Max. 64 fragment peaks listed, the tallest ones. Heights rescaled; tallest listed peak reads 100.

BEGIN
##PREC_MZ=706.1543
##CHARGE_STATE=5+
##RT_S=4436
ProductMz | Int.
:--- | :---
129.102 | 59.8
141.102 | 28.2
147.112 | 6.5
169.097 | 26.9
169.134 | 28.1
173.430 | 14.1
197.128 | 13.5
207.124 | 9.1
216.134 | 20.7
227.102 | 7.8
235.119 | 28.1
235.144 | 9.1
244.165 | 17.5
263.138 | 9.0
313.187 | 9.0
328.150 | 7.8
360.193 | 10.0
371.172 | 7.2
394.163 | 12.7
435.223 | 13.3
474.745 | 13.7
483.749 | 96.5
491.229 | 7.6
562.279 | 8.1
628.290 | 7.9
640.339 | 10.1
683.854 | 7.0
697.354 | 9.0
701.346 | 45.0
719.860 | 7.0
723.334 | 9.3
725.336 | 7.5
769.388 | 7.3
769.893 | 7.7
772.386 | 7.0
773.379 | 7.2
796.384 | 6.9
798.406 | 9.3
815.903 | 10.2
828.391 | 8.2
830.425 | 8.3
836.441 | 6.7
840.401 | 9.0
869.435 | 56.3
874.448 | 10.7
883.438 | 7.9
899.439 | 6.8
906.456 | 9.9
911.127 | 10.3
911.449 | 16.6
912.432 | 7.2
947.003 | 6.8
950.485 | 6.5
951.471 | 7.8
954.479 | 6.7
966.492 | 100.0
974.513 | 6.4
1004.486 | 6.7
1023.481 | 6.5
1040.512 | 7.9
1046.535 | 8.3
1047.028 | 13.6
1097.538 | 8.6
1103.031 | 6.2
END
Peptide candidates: {"APVYMPHPETPSKPSPC(+57.02)LVGEASKPPAPSEGSPK": "very likely, 90%"}
Chemical formula: C156H244N40O49S2; Explained intensity: 73%; Bond coverage: 13 of 33; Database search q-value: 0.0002; Organism: Homo sapiens
Peak identities: 966.492 y10+, 483.749 y10++, 129.102 y1-H2O+, 869.435 y9+, 701.346 y7+, 141.102 a2+, 235.119 int. PH, 169.134 int. PV-CO, 169.097 b2+, 216.134 int. SK, 244.165 y2+, 474.745 y10-H2O++, 1047.028 y21++ isotope, 197.128 int. PV, 435.223 y9++, 911.127 y27+++, 360.193 int. PVY, 207.124 int. PH-CO, 235.144 int. VY-CO, 313.187 y3-H2O+, 263.138 int. VY, 1046.535 y21++, 562.279 b5+, 328.150 int. PET, 227.102 int. PE, 769.893 y16++ isotope, 491.229 int. PVYM, 769.388 y16++, 371.172 int. PC(+57.02)L, 772.386 y8+, 719.860 y15++, 796.384 b7+, 954.479 y19++, 147.112 y1+

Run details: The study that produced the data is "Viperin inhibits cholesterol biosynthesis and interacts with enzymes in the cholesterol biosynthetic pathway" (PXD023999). Sample from Homo sapiens. The sample: strain: HEK293T; material: cells; genotype: 3x-FLAG empty vector; treatment: anti-FLAG pull-down; extract: anti-FLAG immunoprecipitation. The enzyme used for digestion was trypsin. Instrument = Orbitrap Fusion; fragmentation = HCD.